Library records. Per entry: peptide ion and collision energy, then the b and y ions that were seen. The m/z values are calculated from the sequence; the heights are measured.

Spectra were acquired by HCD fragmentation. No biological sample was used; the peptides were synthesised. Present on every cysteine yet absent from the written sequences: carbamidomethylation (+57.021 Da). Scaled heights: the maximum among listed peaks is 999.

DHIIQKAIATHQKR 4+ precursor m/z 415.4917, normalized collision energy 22
175.119 82 y1
216.140 25 y3++
240.134 124 b4++
253.093 391 b2
284.669 57 y4++
303.214 57 y2
304.164 35 b5++
308.851 107 y8+++
335.193 44 y5++
351.549 106 y9+++
366.177 259 b3
368.211 52 b6++
370.712 313 y6++
394.235 41 y10+++
403.730 164 b7++
410.231 77 b11+++
427.254 603 y7++
431.272 188 y3
431.930 170 y11+++
452.918 38 b12+++
460.272 59 b8++
462.772 999 y8++
469.625 626 y12+++
479.261 219 b4
495.616 82 b13+++
515.311 38 y13+++
526.820 345 y9++
568.331 44 y4
590.849 54 y10++
607.320 189 b5
669.379 34 y5
735.415 51 b6
740.416 32 y6

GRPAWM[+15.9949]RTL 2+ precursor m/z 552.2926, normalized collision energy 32
132.102 149 y1
214.130 999 b2
233.150 168 y2
436.221 152 b7++
445.731 492 y7++
486.745 188 b8++
568.299 235 b5
715.334 132 b6
890.455 705 y7

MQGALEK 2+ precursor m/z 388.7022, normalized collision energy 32
147.113 999 y1
260.106 215 b2
276.155 466 y2
317.128 49 b3
389.239 724 y3
460.277 50 y4
517.298 620 y5
645.357 156 y6

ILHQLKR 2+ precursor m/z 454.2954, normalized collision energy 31
175.119 211 y1
227.175 51 b2
303.214 35 y2
341.211 999 y5++
364.234 113 b3
397.753 377 y6++
416.298 105 y3
492.293 35 b4
544.357 341 y4
681.415 465 y5
794.500 50 y6

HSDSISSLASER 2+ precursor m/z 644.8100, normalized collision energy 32
175.119 452 y1
225.098 708 b2
304.162 28 y2
340.125 104 b3
375.193 52 y7++
391.194 48 y3
414.198 25 b8++
427.157 110 b4
462.231 98 y4
540.241 72 b5
575.315 56 y5
627.273 123 b6
662.347 144 y6
714.305 43 b7
749.379 607 y7
827.389 22 b8
862.463 154 y8
898.427 49 b9
949.495 502 y9
985.458 20 b10
1064.522 726 y10
1114.501 24 b11
1151.554 999 y11

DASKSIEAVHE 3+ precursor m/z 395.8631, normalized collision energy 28
148.060 149 y1
187.071 306 b2
228.116 28 y4++
285.119 999 y2
366.182 49 b7++
384.188 340 y3
402.198 42 b4
455.225 516 y4
456.743 128 y8++
489.230 145 b5
500.259 492 y9++
535.777 97 y10++
584.267 420 y5
602.314 57 b6
697.352 135 y6
784.384 497 y7

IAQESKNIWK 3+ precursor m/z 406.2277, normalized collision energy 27
147.113 133 y1
185.128 87 b2
313.187 12 b3
333.192 128 y2
388.227 48 y6++
446.276 23 y3
452.748 32 y7++
516.777 127 y8++
535.785 18 b9++
552.296 999 y9++
560.319 57 y4
688.414 29 y5
771.400 76 b7
775.446 114 y6
904.489 214 y7

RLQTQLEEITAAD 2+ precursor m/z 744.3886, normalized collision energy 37
134.045 76 y1
205.082 210 y2
270.192 26 b2
276.119 33 y3
370.724 73 b6++
377.167 23 y4
398.251 104 b3
435.246 90 b7++
499.299 69 b4
499.767 60 b8++
606.833 79 b10++
627.357 389 b5
740.441 355 b6
869.484 583 b7
998.527 999 b8
1111.611 100 b9
1212.658 49 b10
1283.695 22 b11

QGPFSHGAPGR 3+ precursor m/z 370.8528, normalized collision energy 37
165.100 55 y3++
175.119 226 y1
186.087 11 b2
229.130 5 y5++
232.140 60 y2
297.659 391 y6++
329.193 413 y3
341.175 115 y7++
400.230 157 y4
414.709 45 y8++
457.252 999 y5
463.236 5 y9++
594.311 137 y6
681.343 111 y7
828.411 40 y8

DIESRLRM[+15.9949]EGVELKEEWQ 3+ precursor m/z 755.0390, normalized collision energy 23
147.076 989 y1
229.118 123 b2
333.156 490 y2
462.198 77 y3
573.782 205 b9++
651.827 98 b11++
716.348 317 b12++
772.891 541 b13++
836.938 289 b14++
901.459 480 b15++
965.981 999 b16++
1017.515 188 b8
1059.020 752 b17++

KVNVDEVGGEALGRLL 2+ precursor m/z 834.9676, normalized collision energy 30
132.102 16 y1
228.171 150 b2
245.186 18 y2
342.214 128 b3
401.287 28 y3
441.282 188 b4
458.309 228 y4
514.256 10 b10++
556.309 276 b5
571.393 94 y5
642.430 235 y6
685.352 148 b6
712.878 166 b14++
721.386 16 y14++
769.420 155 b15++
770.920 24 y15++
771.472 51 y7
784.420 210 b7
828.494 186 y8
841.441 45 b8
885.515 999 y9
898.463 22 b9
984.584 402 y10
1027.505 62 b10
1098.543 51 b11
1113.626 414 y11
1211.627 81 b12
1228.653 709 y12
1268.648 18 b13
1327.722 210 y13
1424.749 42 b14
1441.765 555 y14
1540.833 163 y15

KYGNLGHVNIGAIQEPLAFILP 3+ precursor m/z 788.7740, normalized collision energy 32
116.071 547 y1
229.155 284 y2
492.257 29 b9++
548.799 19 b10++
576.314 12 b5
577.309 39 b11++
612.828 208 b12++
633.336 11 b6
669.370 205 b13++
733.399 240 b14++
770.394 25 b7
797.920 999 b15++
846.447 72 b16++
869.463 49 b8
902.989 161 b17++
938.507 351 b18++
983.506 26 b9
1012.042 166 b19++
1068.584 38 b20++
1096.590 36 b10
1224.648 31 b12
1337.732 35 b13
1594.834 15 b15

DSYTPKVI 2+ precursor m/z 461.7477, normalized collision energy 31
132.102 397 y1
203.066 316 b2
228.663 38 y4++
231.170 69 y2
359.265 269 y3
366.130 64 b3
456.318 999 y4
467.177 71 b4
557.366 432 y5
720.429 83 y6
791.393 138 b7